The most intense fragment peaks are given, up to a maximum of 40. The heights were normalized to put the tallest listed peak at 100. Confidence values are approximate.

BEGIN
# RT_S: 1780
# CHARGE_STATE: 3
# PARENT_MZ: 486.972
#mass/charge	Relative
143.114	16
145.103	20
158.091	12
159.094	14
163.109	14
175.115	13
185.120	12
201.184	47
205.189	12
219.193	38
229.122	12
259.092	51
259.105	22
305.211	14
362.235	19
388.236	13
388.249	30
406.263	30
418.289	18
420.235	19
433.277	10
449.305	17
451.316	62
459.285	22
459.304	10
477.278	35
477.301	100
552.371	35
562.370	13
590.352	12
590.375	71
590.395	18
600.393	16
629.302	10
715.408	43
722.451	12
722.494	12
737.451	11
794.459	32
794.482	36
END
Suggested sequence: [iTRAQ8plex]-TALFGLTK[iTRAQ8plex]
Estimated probability: 99%
Calculated mass: 1457.9067 Da
Explained intensity: 42%
Backbone bonds with an ion: 7 of 7
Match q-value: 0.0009
Precursor neutral mass: 1457.894 Da
Stretches of unproven order: none
Peaks accounted for: b2 at 477.301; b3 at 590.375; y1 at 451.316; b5 at 794.482; y2 at 552.371; b1 at 406.263; b2-H2O at 459.285; a2 at 449.305; tag ion at 305.211; a3 at 562.370; y4 at 722.451; b4 at 737.451

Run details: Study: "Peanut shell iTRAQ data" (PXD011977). Species of origin: Arachis hypogaea. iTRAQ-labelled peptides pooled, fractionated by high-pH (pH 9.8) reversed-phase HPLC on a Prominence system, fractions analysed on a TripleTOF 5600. Protease used: trypsin. Source instrument: TripleTOF 5600.